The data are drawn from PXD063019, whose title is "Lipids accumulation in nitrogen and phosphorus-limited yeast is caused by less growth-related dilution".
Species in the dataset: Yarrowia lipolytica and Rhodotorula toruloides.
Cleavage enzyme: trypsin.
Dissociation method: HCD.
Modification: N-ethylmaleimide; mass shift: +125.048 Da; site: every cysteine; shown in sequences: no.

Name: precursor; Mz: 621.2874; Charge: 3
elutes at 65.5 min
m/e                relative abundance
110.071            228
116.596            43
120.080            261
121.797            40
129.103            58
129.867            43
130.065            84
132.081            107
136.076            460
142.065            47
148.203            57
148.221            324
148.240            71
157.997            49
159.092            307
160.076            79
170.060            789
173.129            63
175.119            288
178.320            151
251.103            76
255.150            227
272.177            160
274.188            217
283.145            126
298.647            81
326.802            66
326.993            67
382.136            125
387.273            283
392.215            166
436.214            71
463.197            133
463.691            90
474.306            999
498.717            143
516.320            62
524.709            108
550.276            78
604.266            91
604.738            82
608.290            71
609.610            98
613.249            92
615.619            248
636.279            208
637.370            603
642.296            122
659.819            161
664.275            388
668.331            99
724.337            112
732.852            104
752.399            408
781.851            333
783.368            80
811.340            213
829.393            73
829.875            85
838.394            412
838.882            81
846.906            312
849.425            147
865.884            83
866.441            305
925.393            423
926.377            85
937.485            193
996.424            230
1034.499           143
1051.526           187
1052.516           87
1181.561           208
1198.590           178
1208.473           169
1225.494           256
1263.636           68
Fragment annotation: nothing assigned
Sequence: unassigned
Observed mass: 1860.840 Da